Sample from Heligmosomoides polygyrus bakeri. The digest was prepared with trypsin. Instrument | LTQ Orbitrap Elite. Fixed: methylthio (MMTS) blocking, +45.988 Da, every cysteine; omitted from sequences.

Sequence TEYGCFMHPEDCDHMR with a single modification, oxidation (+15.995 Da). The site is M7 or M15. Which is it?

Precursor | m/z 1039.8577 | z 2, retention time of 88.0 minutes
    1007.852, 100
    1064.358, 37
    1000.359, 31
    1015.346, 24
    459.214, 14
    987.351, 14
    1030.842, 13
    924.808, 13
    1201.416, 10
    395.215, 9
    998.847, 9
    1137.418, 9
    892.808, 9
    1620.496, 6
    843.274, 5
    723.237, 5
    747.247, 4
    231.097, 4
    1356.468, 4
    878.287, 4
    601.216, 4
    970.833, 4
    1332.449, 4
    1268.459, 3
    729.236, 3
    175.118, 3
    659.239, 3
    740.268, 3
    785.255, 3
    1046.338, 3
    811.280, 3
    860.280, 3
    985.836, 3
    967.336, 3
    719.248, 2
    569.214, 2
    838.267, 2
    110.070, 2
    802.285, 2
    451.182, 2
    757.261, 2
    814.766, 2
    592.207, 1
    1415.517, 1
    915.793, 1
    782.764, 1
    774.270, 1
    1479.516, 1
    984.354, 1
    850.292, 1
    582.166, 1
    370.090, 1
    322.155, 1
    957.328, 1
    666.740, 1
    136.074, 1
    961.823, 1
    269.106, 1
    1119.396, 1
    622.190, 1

The ions y(3) at 459.214, b(8) at 1015.346 and y(8) at 1064.358 fit M15 and not M7. The position is M15, as in TEYGCFMHPEDCDHM[+15.9949]R.

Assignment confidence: 99%
Annotated peaks:
110.070,imm(H)
136.074,imm(Y)
175.118,y(1)
231.097,b(2)
269.106,internal MH
322.155,y(2)
370.090,internal YGC
395.215,y(3)-CH4SO
451.182,b(4)
459.214,y(3)
569.214,y(9)-CH4SO++
582.166,b(5)-H2O
592.207,y(9)-H2O++
601.216,y(9)++
659.239,y(5)-CH4SO
719.248,a(6)
723.237,y(5)
729.236,b(6)-H2O
740.268,y(11)++
747.247,b(6)
774.270,y(6)-CH4SO
782.764,y(12)-CH4SO++
811.280,y(13)-CH4SO++
814.766,y(12)++
838.267,y(6)
843.274,y(13)++
850.292,a(7)
860.280,b(7)-H2O
878.287,b(7)
892.808,y(14)-CH4SO++
915.793,y(14)-H2O++
924.808,y(14)++
987.351,a(8)
1000.359,y(8)-CH4SO
1007.852,p-CH4SO++
1015.346,b(8)
1030.842,p-H2O++
1046.338,y(8)-H2O
1064.358,y(8)
1137.418,y(9)-CH4SO
1201.416,y(9)
1268.459,y(10)-CH4SO
1332.449,y(10)
1356.468,b(11)
1479.516,y(11)
1620.496,b(13)